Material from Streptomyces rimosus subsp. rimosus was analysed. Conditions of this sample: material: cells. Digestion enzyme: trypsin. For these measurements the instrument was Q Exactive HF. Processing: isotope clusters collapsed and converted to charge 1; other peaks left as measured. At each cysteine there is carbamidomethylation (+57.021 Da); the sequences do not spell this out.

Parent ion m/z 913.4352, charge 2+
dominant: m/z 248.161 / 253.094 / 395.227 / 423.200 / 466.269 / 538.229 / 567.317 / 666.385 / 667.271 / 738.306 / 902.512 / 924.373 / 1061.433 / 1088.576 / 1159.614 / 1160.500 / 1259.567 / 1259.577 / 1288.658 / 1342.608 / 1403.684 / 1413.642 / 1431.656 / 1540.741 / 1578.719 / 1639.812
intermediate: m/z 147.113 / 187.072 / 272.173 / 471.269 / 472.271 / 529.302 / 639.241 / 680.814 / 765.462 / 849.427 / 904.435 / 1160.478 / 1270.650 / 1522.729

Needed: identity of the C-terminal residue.
K, lysine.

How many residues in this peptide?
It contains 17 residues.

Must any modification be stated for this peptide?
No, nothing to report.

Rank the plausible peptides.
1) GEVHDEAGEHVVTAFTK (99%)

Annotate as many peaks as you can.
1540.74 → y14
1061.43 → b10
1403.68 → y13
1342.61 → b13-H2O
567.32 → y5
1413.64 → b14-H2O
1160.50 → b11
423.20 → b4
538.23 → b5
248.16 → y2
1431.66 → b14
1088.58 → y10
1639.81 → y15
738.31 → b7
666.39 → y6
395.23 → y3
1288.66 → y12
667.27 → b6
466.27 → y4
1259.57 → b12
1578.72 → b15
924.37 → b9
253.09 → int(HD)
1159.61 → y11
902.51 → y8
187.07 → b2
904.44 → precursor-H2O 2+
147.11 → y1
680.81 → b13 2+
1270.65 → y12-H2O
1522.73 → y14-H2O

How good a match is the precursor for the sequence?
Calculation gives m/z 913.4394, hence an error of -4.6 ppm.

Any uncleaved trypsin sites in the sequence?
Missed sites: 0.